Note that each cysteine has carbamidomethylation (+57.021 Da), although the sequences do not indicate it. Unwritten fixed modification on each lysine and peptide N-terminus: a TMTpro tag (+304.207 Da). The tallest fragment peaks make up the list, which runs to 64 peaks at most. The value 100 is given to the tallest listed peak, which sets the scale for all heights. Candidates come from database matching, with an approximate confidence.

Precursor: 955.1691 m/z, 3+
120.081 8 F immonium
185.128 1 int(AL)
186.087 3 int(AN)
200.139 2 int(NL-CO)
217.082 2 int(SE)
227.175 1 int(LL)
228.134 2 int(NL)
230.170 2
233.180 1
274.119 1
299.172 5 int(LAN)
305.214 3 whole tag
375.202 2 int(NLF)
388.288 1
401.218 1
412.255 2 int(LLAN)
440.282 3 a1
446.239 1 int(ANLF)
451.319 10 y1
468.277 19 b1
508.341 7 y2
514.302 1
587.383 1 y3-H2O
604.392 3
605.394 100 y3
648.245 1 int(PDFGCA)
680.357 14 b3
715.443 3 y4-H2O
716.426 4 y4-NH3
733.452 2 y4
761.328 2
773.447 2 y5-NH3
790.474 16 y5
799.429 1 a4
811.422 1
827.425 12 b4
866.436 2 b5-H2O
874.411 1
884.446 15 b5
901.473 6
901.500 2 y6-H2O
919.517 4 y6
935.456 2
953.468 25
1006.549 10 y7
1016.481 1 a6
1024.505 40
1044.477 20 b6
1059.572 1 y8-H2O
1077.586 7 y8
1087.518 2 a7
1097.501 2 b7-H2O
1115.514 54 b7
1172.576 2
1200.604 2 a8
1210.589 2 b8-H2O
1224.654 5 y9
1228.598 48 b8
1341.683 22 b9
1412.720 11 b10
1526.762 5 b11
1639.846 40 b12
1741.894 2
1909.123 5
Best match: YPDFGCALLANLFASEGQPGK
ID confidence: 0.99
Modified residues: only the fixed ones
Chemical formula: C118[13C]14H201N27[15N]4O37S
Calculated monoisotopic mass: 2862.4871 Da
Error: -0.6 ppm
Intensity explained: 83%
Bond coverage: 19 of 20
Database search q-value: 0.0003

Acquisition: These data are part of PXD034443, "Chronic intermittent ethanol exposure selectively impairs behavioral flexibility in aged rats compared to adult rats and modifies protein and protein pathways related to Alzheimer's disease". Sample origin: Rattus norvegicus. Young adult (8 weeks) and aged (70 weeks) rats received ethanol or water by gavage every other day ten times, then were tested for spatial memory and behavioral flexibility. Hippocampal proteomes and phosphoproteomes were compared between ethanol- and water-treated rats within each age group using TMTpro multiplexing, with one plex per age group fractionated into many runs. Experimental condition: material: hippocampus; time: aged (70 weeks old at start); tmt mix: ethanol gavage and water gavage rats; fraction: 18. Proteolysis was carried out with trypsin. The mass spectrometer used for acquisition was Q Exactive HF.